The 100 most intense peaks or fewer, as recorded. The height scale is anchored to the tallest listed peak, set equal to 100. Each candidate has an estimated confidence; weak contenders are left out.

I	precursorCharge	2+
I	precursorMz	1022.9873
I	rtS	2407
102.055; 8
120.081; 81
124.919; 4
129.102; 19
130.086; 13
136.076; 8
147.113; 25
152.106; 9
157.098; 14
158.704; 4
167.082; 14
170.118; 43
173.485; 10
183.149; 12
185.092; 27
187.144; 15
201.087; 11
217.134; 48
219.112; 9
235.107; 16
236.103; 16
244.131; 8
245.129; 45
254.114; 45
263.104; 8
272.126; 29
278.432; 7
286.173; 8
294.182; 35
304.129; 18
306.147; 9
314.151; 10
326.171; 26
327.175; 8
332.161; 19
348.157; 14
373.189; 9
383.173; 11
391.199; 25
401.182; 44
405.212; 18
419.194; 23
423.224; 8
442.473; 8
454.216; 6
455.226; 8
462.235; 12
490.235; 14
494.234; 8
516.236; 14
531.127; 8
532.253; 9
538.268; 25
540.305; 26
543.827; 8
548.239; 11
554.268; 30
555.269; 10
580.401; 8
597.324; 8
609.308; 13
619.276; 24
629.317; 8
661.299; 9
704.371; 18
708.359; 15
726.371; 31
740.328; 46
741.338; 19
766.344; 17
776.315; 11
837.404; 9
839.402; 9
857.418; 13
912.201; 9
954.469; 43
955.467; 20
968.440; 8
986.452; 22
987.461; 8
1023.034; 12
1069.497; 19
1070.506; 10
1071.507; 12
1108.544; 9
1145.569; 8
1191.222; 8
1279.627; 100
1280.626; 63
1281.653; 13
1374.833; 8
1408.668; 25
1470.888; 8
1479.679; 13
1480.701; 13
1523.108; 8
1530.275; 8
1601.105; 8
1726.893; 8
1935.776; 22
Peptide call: FPSSFAEPLDK(+86.04)GEMEFK (probable)
Molecular formula: C94H137N19O30S
Precursor error: +4.9 ppm
Share of listed intensity explained: 66%
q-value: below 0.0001
Protein match: Microtubule-associated protein 2 (Map2, P20357)
Residues: 167-183
Organism: Mus musculus
Stretches of unproven order: F1-P2, F5-A6, P8-L9, G12-E13
Annotated peaks: 102.06: imm(E), 120.08: imm(F), 129.10: y1-H2O, 130.09: y1-NH3, 147.11: y1, 157.10: internal PS-CO, 167.08: internal PS-H2O, 185.09: internal PS, 201.09: internal AE, 217.13: a2, 219.11: internal FA, 235.11: internal SF, 245.13: b2, 254.11: internal PSS-H2O, 272.13: internal PSS, 294.18: y2, 306.15: internal SFA, 314.15: b3-H2O, 326.17: internal PLD, 327.18: internal PLD isotope, 332.16: b3, 348.16: internal FAE, 391.20: a4, 401.18: b4-H2O, 405.21: y3-H2O, 419.19: b4, 423.22: y3, 490.24: internal PSSFA, 540.31: internal PLDK(+86.04), 554.27: y4, 555.27: y4 isotope, 597.32: internal PLDK(+86.04)G, 619.28: internal PSSFAE, 726.37: internal PLDK(+86.04)GE, 740.33: y6, 741.34: y6 isotope, 766.34: b7, 857.42: y14^2, 954.47: y7, 955.47: y7 isotope, 1069.50: y8, 1070.51: y8 isotope, 1071.51: y8 2nd isotope, 1279.63: y10, 1280.63: y10 isotope, 1408.67: y11

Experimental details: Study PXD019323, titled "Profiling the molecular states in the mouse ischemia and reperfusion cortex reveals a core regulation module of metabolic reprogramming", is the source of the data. The analysed material came from Mus musculus. For digestion, trypsin was used. Mass spectrometer Q Exactive Plus, fragmentation HCD.